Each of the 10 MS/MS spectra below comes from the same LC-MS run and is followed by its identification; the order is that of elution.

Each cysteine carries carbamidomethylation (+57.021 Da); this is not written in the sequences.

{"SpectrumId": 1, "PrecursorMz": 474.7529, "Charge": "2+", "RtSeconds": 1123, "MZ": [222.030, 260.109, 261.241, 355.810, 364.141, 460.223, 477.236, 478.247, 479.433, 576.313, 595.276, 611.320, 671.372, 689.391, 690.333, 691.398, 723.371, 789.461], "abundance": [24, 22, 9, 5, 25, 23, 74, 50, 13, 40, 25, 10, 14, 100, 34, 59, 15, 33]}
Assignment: CVLVTGGSR (probable, 90%)
PTMs: only the fixed ones | Elemental formula: C38H69N13O13S | Precursor mass error: +5.7 ppm
Annotation: 260.109 b2; 460.223 y5-NH3; 477.236 y5; 576.313 y6; 671.372 y7-H2O; 689.391 y7

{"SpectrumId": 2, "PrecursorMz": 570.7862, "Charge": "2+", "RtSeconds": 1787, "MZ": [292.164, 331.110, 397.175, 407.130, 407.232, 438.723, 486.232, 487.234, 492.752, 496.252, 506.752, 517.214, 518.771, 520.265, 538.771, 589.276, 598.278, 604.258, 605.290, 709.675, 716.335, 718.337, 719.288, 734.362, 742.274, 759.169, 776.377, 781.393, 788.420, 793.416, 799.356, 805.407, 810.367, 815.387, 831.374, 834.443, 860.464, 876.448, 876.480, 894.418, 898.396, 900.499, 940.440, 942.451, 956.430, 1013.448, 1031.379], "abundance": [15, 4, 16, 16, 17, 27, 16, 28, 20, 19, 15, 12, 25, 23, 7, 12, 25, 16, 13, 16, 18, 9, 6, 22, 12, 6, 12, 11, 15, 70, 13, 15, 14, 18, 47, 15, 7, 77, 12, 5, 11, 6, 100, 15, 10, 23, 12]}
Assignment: TVM[+15.9949]AESVYPK (probable, 90%)
PTMs: oxidation on M3 | Elemental formula: C50H81N11O17S | Precursor mass error: +4.0 ppm
Annotation: 407.232 y3; 520.265 y9^2; 716.335 b7-H2O; 776.377 y7-NH3; 793.416 y7; 876.448 y8-CH4SO; 940.440 y8

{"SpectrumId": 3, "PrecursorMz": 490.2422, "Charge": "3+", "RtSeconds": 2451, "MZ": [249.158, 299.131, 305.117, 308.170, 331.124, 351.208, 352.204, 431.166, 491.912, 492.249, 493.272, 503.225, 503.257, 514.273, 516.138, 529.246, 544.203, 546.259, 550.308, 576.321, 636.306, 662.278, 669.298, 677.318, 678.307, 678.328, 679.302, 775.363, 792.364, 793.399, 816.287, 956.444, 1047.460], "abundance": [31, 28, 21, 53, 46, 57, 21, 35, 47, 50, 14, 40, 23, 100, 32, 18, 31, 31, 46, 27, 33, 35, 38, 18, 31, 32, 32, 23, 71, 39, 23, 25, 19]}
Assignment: LKGYNTDYYGFK (confident, 99%)
PTMs: none | Elemental formula: C70H97N15O20 | Precursor mass error: +0.9 ppm
Annotation: 351.208 y3; 514.273 y4; 576.321 b5; 678.307 y11^2; 775.363 b7-NH3; 792.364 y6

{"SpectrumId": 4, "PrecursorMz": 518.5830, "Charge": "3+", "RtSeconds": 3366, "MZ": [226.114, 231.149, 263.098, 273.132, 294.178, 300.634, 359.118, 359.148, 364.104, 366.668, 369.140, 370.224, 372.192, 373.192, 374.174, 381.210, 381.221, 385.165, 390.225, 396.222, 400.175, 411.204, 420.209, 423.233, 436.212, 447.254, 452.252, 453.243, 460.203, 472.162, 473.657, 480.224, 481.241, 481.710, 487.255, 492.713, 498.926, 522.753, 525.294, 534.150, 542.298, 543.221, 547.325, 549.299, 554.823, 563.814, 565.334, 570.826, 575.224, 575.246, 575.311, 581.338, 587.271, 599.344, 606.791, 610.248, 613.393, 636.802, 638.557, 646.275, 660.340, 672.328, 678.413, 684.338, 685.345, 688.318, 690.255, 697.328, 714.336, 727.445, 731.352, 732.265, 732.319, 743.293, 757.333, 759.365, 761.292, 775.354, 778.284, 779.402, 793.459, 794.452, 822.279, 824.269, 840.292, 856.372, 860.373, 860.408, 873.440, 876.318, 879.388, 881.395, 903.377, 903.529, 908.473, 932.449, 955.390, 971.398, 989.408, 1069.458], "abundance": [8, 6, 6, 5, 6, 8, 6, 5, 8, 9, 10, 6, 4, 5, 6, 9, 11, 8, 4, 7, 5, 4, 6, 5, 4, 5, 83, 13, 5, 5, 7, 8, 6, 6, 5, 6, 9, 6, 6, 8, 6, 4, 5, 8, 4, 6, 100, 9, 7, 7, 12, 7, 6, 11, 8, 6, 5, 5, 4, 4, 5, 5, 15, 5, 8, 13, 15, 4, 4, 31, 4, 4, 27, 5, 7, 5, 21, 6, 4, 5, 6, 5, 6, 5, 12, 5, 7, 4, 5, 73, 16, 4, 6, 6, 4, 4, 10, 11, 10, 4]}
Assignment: DADKSEDDIIASFK (confident, 99%)
PTMs: none | Elemental formula: C66H104N16O27 | Precursor mass error: +1.0 ppm
Annotation: 294.178 y2; 381.210 y3; 452.252 y4; 460.203 int DKSE; 547.325 y5-H2O; 565.334 y5; 587.271 b11^2; 646.275 b6; 678.413 y6; 684.338 y12^2; 743.293 b7-H2O; 761.292 b7; 793.459 y7; 876.318 b8; 908.473 y8; 971.398 b9-H2O; 989.408 b9

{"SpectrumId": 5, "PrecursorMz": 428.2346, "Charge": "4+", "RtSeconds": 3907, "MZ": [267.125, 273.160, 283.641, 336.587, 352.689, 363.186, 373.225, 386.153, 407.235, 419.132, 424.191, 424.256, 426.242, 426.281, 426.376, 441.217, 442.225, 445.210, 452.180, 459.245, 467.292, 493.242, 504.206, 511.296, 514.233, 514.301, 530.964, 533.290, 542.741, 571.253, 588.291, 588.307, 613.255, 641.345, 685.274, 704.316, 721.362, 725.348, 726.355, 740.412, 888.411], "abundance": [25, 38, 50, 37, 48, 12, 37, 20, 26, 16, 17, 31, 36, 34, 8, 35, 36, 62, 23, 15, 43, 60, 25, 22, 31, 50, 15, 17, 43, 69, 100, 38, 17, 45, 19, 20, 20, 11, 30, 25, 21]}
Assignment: IQISALVPYHFHER (probable, 90%)
PTMs: none | Elemental formula: C80H120N22O20 | Precursor mass error: +2.6 ppm
Annotation: 424.191 y3-NH3; 424.256 b4-H2O; 441.217 y3; 493.242 y7^2; 571.253 y4-NH3; 588.291 y4; 725.348 y5; 888.411 y6

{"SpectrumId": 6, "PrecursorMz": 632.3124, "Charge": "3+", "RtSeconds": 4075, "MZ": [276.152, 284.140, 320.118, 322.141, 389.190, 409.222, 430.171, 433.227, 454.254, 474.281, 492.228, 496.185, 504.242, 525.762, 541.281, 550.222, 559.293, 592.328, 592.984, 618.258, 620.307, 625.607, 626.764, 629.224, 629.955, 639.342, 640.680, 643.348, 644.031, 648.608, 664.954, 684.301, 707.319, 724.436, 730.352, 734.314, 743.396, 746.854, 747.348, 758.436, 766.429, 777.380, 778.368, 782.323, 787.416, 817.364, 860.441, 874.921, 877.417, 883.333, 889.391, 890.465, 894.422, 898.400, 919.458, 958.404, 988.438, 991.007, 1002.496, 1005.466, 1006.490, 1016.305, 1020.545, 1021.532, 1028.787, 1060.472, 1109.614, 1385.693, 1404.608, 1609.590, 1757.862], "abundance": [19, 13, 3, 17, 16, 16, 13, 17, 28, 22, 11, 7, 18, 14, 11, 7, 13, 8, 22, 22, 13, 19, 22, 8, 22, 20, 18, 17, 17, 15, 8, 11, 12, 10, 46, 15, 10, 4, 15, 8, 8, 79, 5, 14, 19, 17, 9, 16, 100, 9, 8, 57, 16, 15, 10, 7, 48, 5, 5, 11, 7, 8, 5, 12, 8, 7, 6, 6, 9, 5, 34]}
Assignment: FSEKVDALQFGNPWEK (probable, 90%)
PTMs: none | Elemental formula: C88H127N21O26 | Precursor mass error: -5.7 ppm
Annotation: 276.152 y2; 389.190 b7^2; 541.281 y4-H2O; 559.293 y4; 730.352 y6; 777.380 b7; 874.921 b15^2; 877.417 y7; 890.465 b8; 988.438 y8-NH3; 1005.466 y8; 1385.693 y12-H2O

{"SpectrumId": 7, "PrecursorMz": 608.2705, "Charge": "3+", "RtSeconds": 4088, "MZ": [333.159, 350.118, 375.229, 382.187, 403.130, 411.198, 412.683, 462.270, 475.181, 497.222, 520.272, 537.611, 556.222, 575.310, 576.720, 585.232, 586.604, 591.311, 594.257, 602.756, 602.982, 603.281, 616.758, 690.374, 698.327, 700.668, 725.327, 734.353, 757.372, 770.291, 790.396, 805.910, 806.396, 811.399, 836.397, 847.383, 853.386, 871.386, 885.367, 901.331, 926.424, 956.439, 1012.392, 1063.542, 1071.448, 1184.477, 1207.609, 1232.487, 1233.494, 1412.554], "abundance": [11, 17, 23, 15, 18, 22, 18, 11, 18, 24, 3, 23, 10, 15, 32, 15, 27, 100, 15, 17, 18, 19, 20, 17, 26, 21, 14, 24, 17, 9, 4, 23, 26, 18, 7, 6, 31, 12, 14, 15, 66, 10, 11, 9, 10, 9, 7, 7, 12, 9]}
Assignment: MDYKDLMDGYESISR (probable, 90%)
PTMs: none | Elemental formula: C77H119N19O28S2 | Precursor mass error: -0.9 ppm
Annotation: 375.229 y3; 462.270 y4; 591.311 y5; 616.758 b10^2; 698.327 y12-H2O^2; 811.399 y7; 926.424 y8; 1012.392 b8; 1232.487 b10

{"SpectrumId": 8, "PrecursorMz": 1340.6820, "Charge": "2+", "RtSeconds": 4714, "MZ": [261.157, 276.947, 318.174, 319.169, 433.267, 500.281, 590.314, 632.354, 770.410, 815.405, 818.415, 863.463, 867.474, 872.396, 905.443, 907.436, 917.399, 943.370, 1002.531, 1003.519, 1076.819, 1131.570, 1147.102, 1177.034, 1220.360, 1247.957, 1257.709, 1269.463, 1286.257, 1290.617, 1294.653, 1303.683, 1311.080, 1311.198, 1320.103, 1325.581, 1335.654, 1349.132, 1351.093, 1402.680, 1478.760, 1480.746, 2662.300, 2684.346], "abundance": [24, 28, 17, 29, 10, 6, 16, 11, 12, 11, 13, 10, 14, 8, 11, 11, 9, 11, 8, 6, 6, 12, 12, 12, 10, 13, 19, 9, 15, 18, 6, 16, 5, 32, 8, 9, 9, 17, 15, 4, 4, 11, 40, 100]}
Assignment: IEFISNNSPSISFIENTQDIIGNK (probable, 90%)
PTMs: none | Elemental formula: C118H186N30O41 | Precursor mass error: +3.8 ppm
Annotation: 261.157 y2; 318.174 y3; 590.314 b5; 770.410 y7-NH3; 818.415 b7; 905.443 b8; 1002.531 y9; 1131.570 y10; 1478.760 y13

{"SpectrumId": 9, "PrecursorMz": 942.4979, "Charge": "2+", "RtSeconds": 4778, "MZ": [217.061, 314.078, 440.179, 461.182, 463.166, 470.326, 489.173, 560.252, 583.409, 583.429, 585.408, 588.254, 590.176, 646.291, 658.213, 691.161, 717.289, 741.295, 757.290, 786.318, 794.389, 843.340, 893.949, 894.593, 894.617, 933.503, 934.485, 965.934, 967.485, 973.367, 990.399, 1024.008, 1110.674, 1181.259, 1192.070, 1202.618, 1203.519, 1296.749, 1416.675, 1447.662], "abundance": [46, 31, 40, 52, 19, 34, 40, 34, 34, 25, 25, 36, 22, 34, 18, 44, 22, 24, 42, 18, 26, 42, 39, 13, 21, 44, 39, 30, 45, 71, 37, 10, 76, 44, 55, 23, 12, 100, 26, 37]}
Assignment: MENNVWSEPTILPILK (probable, 90%)
PTMs: none | Elemental formula: C86H138N20O25S | Precursor mass error: -2.7 ppm
Annotation: 461.182 a4; 470.326 y4; 489.173 b4; 583.409 y5; 588.254 b5; 757.290 b6-NH3; 843.340 b7-H2O; 894.593 y8; 933.503 p-H2O^2; 973.367 b8-NH3; 990.399 b8; 1110.674 y10; 1296.749 y11

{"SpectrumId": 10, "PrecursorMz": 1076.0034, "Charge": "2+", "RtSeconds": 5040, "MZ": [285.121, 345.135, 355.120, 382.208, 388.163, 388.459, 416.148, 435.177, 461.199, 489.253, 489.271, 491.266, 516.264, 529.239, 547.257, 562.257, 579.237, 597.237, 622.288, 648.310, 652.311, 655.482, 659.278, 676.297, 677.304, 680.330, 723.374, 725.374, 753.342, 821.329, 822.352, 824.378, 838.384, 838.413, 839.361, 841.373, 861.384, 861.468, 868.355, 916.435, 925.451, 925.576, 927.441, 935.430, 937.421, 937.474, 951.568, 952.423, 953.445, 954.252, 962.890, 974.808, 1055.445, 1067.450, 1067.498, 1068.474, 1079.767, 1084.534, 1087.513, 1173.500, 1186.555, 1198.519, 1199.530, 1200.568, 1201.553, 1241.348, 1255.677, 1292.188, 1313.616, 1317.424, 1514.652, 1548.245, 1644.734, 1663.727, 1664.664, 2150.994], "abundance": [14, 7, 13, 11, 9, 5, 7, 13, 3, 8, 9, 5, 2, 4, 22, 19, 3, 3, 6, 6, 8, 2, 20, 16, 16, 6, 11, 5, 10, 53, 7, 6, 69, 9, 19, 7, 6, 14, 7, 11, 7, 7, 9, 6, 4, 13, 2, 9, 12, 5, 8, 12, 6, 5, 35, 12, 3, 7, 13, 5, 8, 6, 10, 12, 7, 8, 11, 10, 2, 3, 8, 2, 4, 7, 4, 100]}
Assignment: NTSMLEYLDFVDAYLDNK (probable, 90%)
PTMs: none | Elemental formula: C96H143N21O33S | Precursor mass error: +2.1 ppm
Annotation: 285.121 b3-H2O; 489.271 y4; 529.239 b5-H2O; 547.257 b5; 648.310 y11-NH3^2; 659.278 b6-NH3; 676.297 b6; 723.374 y6; 838.384 y7; 839.361 b7; 916.435 y15-NH3^2; 935.430 b8-NH3; 937.474 y8; 1067.498 p-NH3^2; 1084.534 y9; 1313.616 b11; 1644.734 b14-H2O; 2150.994 p

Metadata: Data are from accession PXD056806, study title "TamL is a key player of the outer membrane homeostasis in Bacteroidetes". Organism(s): Flavobacterium johnsoniae. Sample details: medium: CYE medium. Protease used: trypsin. Instrument | timsTOF Pro.